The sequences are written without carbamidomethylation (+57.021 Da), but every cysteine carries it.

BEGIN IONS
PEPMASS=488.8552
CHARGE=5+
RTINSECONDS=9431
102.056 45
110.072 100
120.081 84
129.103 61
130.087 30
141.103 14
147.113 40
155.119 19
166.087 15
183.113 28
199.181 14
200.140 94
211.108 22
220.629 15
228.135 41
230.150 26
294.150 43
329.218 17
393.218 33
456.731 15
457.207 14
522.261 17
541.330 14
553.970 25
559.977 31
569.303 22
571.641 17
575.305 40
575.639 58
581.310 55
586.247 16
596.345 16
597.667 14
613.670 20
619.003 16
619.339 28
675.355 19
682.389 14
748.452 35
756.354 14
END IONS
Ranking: {"NLNDEILDRIIHHTSFEVM[Oxidation]K": 0.90}
Modified residues: oxidation on M19; Molecular formula: C106H170N30O34S; Monoisotopic mass: 2439.2216 Da; Precursor error: +7.4 ppm; Share of listed intensity explained: 64%; Bond coverage: 9 of 19; Source protein: Sulfotransferase 1B1 (SULT1B1, O43704); Taxon: Homo sapiens; Residues whose order the peaks leave open: N1-L2, N3-D4, L7-T14, S15-F16
Ions assigned: {"y1": 147.113, "y2": 294.150, "y3": 393.218, "y4": 522.261, "y6": 756.354, "y14^3+": 581.310, "y15^3+": 619.003, "b2": 228.135, "b4": 457.207, "b5": 586.247, "y1-H2O": 129.103, "y1-NH3": 130.087, "y2-CH4SO": 230.150, "y3-CH4SO": 329.218, "b2-NH3": 211.108, "a2": 200.140, "immonium E": 102.056, "immonium H": 110.072, "immonium F": 120.081, "y15^3+ 13C": 619.339}

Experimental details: The origin of the sample is Homo sapiens. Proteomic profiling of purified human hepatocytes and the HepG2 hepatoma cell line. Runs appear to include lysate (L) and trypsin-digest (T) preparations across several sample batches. Experimental condition: method: Q Exactive, LC-MS/MS. The proteins underwent trypsin digestion. The experiment used HCD for fragmentation.